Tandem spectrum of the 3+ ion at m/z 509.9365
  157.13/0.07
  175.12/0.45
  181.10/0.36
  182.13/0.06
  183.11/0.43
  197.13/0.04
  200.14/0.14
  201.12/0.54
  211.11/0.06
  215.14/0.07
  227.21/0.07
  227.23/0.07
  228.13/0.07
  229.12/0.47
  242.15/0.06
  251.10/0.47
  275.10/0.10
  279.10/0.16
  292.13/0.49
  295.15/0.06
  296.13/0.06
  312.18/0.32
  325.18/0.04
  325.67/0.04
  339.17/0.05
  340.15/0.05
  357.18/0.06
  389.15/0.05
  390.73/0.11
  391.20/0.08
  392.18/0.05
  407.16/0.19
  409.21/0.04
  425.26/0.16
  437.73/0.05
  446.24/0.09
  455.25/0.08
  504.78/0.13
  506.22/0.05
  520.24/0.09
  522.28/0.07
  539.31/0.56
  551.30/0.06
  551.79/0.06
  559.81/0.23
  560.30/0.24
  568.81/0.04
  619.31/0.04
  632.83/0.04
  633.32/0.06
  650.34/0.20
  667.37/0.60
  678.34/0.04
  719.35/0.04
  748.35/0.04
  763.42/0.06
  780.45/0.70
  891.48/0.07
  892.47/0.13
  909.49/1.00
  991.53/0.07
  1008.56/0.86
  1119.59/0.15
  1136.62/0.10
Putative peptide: LDYQVELQNLHR
ID confidence: almost certain, 99%
PTMs: none; Calculated mass: 1526.7841 Da; Error: +2.3 ppm; Share of listed intensity explained: 84%; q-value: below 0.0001; From protein: ATP synthase subunit b (atp5pb, Q5XJJ3); Protein positions: 193-204; Order not shown by the fragments: L1-D2
Peak annotations: {"175.12": "y1", "200.14": "internal QV-28", "201.12": "a2", "211.11": "b2-18", "228.13": "internal QV", "229.12": "b2", "242.15": "internal LQ", "251.10": "internal DY-28", "279.10": "internal DY", "292.13": "internal YQ", "295.15": "y2-17", "312.18": "y2", "325.67": "y5-17^2", "339.17": "internal QVE-18", "357.18": "internal QVE", "390.73": "y6^2", "391.20": "internal YQV", "392.18": "b3", "407.16": "internal DYQ", "425.26": "y3", "446.24": "y7-18^2", "455.25": "y7^2", "504.78": "y8^2", "506.22": "internal DYQV", "520.24": "b4", "522.28": "y4-17", "539.31": "y4", "559.81": "y9-18^2", "560.30": "y9-17^2", "568.81": "y9^2", "619.31": "b5", "650.34": "y10^2", "667.37": "y5", "748.35": "b6", "763.42": "y6-17", "780.45": "y6", "891.48": "y7-18", "892.47": "y7-17", "909.49": "y7", "991.53": "y8-17", "1008.56": "y8", "1119.59": "y9-17", "1136.62": "y9"}

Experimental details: The sample comes from Danio rerio. Proteins were cut into peptides with trypsin. Method used for fragmentation: HCD.